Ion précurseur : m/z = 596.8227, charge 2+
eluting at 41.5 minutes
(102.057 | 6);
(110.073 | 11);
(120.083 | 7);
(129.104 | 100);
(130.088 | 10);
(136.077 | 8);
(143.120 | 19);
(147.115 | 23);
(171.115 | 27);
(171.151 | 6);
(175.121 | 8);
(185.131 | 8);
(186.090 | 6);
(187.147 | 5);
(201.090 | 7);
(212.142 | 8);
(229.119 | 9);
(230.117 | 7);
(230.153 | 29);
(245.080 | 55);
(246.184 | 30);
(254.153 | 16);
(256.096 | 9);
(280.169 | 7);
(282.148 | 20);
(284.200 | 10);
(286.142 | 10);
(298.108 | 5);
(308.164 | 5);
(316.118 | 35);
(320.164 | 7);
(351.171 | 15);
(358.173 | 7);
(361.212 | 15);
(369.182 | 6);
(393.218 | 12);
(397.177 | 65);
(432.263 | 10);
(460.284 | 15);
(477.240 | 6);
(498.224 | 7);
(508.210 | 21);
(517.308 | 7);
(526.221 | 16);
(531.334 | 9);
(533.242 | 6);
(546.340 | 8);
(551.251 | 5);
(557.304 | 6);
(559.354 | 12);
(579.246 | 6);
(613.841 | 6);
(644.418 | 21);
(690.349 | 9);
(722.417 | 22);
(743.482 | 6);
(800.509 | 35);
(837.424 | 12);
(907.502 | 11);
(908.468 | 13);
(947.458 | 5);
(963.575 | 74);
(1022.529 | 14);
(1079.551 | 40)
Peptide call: IGN(+0.98)GQYVVDVK (very high, 99%)
Modifications: deamidation on N3 | Molecular formula: C53H85N13O18 | Bonds covered: 9 of 10 | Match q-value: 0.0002 | Order taken from the database: G4-Q5
Fragment matches:
147.115: y1
246.184: y2
361.212: y3
460.284: y4
559.354: y5
722.417: y6
907.502: y8
1022.529: y9
1079.551: y10
171.115: b2
286.142: b3
947.458: b9
129.104: y1-H2O
130.088: y1-NH3
143.120: a2
477.240: int(YVVD)
136.077: imm(Y)

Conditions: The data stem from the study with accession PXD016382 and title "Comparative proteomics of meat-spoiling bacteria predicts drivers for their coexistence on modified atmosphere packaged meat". Conditions of this sample: material: bacterial cells; medium: meat simulation medium; time: exponential growth phase. The digesting enzyme was trypsin. The instrument in this experiment was Q Exactive HF-X; ions were fragmented by HCD.